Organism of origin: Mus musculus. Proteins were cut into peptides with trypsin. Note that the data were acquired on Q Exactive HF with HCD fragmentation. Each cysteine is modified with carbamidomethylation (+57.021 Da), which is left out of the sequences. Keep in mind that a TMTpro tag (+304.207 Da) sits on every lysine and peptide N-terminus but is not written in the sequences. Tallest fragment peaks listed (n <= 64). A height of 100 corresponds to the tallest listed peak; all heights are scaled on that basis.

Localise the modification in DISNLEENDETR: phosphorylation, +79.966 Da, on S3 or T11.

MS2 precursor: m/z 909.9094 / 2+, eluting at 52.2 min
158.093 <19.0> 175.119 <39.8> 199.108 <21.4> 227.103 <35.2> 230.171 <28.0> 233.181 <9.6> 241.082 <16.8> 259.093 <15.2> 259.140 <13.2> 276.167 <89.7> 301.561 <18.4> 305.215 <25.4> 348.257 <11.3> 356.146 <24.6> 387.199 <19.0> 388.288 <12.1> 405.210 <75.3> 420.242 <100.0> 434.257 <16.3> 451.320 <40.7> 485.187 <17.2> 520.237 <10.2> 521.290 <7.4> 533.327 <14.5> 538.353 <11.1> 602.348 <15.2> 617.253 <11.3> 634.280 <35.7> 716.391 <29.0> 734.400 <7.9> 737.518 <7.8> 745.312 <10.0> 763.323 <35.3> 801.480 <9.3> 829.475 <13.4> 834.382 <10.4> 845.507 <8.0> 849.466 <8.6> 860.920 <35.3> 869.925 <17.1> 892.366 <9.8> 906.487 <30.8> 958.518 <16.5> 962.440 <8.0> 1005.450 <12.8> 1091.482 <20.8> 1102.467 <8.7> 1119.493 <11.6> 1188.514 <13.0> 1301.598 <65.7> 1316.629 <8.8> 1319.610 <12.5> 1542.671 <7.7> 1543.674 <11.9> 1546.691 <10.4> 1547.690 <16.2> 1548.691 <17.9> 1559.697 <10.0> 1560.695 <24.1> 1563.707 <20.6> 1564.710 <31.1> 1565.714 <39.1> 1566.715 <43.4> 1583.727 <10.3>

Putting the modification on S3 matches y2 at 276.167, y3 at 405.210 and y5 at 634.280; putting it on T11 does not. The site is S3, that is, DIS[+79.9663]NLEENDETR.

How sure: 99%
Matched peaks:
175.119 → y1
276.167 → y2
405.210 → y3
520.237 → y4
634.280 → y5
763.323 → y6
892.366 → y7
1005.450 → y8
1119.493 → y9
420.242 → b1
533.327 → b2
158.093 → y1-NH3
259.140 → y2-NH3
387.199 → y3-H2O
617.253 → y5-NH3
745.312 → y6-H2O
1102.467 → y9-NH3
1188.514 → y10-H3PO4
1301.598 → y11-H3PO4
602.348 → b3-H3PO4
716.391 → b4-H3PO4
829.475 → b5-H3PO4
958.518 → b6-H3PO4
1316.629 → b9-H3PO4
860.920 → precursor-H3PO4^2
241.082 → int. EE-H2O
259.093 → int. EE
305.215 → tag ion